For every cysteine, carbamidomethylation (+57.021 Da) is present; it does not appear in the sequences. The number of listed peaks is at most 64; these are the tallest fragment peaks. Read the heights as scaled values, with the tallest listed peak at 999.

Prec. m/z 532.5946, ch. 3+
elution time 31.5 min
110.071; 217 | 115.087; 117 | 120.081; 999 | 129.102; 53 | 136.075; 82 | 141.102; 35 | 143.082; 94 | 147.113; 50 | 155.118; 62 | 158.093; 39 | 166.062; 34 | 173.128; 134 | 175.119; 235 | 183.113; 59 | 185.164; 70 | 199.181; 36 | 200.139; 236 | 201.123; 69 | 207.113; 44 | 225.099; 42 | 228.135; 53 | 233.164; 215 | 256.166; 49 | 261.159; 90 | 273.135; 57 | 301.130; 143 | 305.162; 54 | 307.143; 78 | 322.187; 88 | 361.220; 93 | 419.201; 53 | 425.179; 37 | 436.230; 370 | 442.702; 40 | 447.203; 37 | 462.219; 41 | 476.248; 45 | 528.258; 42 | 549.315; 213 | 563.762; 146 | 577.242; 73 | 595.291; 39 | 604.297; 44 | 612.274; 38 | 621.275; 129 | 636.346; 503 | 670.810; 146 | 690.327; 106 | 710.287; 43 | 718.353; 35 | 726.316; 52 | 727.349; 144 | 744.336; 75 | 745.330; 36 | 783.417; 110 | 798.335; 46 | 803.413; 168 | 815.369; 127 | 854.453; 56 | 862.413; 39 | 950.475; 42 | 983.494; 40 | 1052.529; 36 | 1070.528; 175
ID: AALVDLEPGTMDSVR and a sodium ion in place of a proton (+21.982 Da), position not fixed by the fragments
Reliability: 0.90
Protein match: Tubulin beta-6 chain (TUBB6, Q9BUF5)
Protein positions: 63-77
Species: Homo sapiens
Fragment matches:
110.071; 217 n/a | 115.087; 117 a2 | 120.081; 999 n/a | 129.102; 53 n/a | 136.075; 82 n/a | 141.102; 35 n/a | 143.082; 94 b2 | 147.113; 50 n/a | 155.118; 62 n/a | 158.093; 39 y1-NH3 | 166.062; 34 n/a | 173.128; 134 n/a | 175.119; 235 y1 | 183.113; 59 n/a | 185.164; 70 n/a | 199.181; 36 n/a | 200.139; 236 n/a | 201.123; 69 n/a | 207.113; 44 n/a | 225.099; 42 n/a | 228.135; 53 n/a | 233.164; 215 n/a | 256.166; 49 b3 | 261.159; 90 n/a | 273.135; 57 n/a | 301.130; 143 n/a | 305.162; 54 n/a | 307.143; 78 n/a | 322.187; 88 n/a | 361.220; 93 y3 | 419.201; 53 n/a | 425.179; 37 n/a | 436.230; 370 n/a | 442.702; 40 n/a | 447.203; 37 n/a | 462.219; 41 n/a | 476.248; 45 y4 | 528.258; 42 n/a | 549.315; 213 n/a | 563.762; 146 y10^2+ | 577.242; 73 n/a | 595.291; 39 n/a | 604.297; 44 n/a | 612.274; 38 y11-H2O^2+ | 621.275; 129 y11^2+ | 636.346; 503 n/a | 670.810; 146 y12^2+ | 690.327; 106 y6-H2O | 710.287; 43 n/a | 718.353; 35 y13-H2O^2+ | 726.316; 52 n/a | 727.349; 144 y13^2+ | 744.336; 75 n/a | 745.330; 36 n/a | 783.417; 110 n/a | 798.335; 46 n/a | 803.413; 168 n/a | 815.369; 127 n/a | 854.453; 56 n/a | 862.413; 39 y8 | 950.475; 42 n/a | 983.494; 40 n/a | 1052.529; 36 n/a | 1070.528; 175 n/a

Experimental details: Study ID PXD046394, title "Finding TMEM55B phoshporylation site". organism=Homo sapiens. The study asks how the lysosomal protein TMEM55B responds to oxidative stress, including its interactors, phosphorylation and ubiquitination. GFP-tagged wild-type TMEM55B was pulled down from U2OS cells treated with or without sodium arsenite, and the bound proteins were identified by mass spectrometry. GFP-Trap immunoprecipitation from U2OS lysates, SDS-PAGE, and excision of gel bands. Proteins were reduced with TCEP, alkylated with chloroacetamide and digested with chymotrypsin. Analysed by nanoLC on an Orbitrap Fusion Lumos; phosphosites scored with Mascot/ptmRS. Recorded for this sample: strain: U2OS; material: cells; genotype: TMEM55B wild type-GFP expression (adenovirus); extract: GFP pull-down, gel band, chymotrypsin digest. Acquired on Orbitrap Fusion Lumos with HCD.